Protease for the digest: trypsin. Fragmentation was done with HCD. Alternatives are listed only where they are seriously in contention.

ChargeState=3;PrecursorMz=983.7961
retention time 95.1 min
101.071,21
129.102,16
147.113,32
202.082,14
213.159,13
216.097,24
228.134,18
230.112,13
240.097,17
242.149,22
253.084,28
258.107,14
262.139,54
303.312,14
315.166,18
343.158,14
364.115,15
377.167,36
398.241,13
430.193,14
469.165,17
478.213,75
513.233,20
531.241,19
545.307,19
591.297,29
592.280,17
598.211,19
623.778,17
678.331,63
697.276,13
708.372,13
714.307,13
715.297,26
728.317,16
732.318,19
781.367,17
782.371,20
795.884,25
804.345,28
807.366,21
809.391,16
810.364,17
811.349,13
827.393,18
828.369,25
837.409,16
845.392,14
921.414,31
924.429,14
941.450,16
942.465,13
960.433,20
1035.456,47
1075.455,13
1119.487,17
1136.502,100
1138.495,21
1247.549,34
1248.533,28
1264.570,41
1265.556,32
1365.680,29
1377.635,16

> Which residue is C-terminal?
K = lysine.

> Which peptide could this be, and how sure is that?
SDINTNSLLQEQNDLQTNNESLTDDK
Confidence: 99%

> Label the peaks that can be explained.
101.071: immonium Q, 129.102: y(1)-H2O, 147.113: y(1), 202.082: NS internal, 216.097: NT internal, 228.134: IN internal, 230.112: QT internal, 240.097: QE-H2O internal, 242.149: LQ internal, 258.107: QE internal, 262.139: y(2), 315.166: NSL internal, 343.158: DIN internal, 377.167: y(3), 430.193: b(4), 478.213: y(4), 513.233: b(5)-H2O, 531.241: b(5), 591.297: y(5), 623.778: y(11)-H2O²⁺, 678.331: y(6), 714.307: b(7)-H2O, 715.297: b(7)-NH3, 732.318: b(7), 807.366: y(7), 827.393: b(8)-H2O, 828.369: b(8)-NH3, 845.392: b(8), 921.414: y(8), 941.450: b(9)-NH3, 1035.456: y(9), 1119.487: y(10)-NH3, 1136.502: y(10), 1247.549: y(11)-NH3, 1264.570: y(11), 1377.635: y(12)

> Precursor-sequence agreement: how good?
The mass error is +6.2 ppm, as the calculated m/z is 983.7900.

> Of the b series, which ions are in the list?
b4, b5, b7 and b8.

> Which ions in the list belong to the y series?
y1, y2, y3, y4, y5, y6, y7, y8, y9, y10, y11 and y12.

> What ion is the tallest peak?
The peak at m/z 1136.502 is the ion y(10), which here means the last 10 residues (TNNESLTDDK), charge 1+.